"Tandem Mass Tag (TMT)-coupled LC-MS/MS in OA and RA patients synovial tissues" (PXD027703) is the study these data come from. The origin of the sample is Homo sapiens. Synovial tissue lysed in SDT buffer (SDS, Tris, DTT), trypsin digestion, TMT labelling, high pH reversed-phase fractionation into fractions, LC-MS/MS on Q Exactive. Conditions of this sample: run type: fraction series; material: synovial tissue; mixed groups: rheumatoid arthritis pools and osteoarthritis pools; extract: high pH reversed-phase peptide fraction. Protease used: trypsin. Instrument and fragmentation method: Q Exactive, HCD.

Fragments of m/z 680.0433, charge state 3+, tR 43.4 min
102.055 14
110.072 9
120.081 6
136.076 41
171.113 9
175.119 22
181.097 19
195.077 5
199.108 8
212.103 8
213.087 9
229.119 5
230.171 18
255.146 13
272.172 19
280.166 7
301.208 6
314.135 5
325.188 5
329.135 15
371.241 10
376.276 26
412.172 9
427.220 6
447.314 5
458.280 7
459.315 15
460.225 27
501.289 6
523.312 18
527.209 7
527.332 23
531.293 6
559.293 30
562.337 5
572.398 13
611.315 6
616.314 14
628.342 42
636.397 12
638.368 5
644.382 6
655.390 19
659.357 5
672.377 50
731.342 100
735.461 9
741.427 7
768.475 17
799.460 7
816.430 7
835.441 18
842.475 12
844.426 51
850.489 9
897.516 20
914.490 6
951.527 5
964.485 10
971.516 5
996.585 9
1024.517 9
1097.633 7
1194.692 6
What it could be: {"(+229.16)-AAEDDLPTVELQGVVPR": "firm, 99%"}
PTMs: a TMT 6/10/11-plex tag on the N-terminus | Chemical formula: C86[13C]4H149N22[15N]O30 | Bonds covered: 14 of 16 | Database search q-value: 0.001 | Taxon: Homo sapiens | Precursor neutral mass: 2037.108 Da | Termini: one end was not made by the enzyme | Order not fixed by the main ion series: A2-E3, G13-V14
Ions assigned:
b5 731.342
b6 844.426
y5 527.332
y1 175.119
y8 897.516
y2 272.172
y6 655.390
whole tag 230.171
y7 768.475
imm(E) 102.055
b4 616.314
y2-NH3 255.146
y3 371.241
y9 996.585
b8-H2O 1024.517
y10 1097.633
a6 816.430
b3 501.289
y11 1194.692
internal DLPT 427.220
b1 301.208
y6-NH3 638.368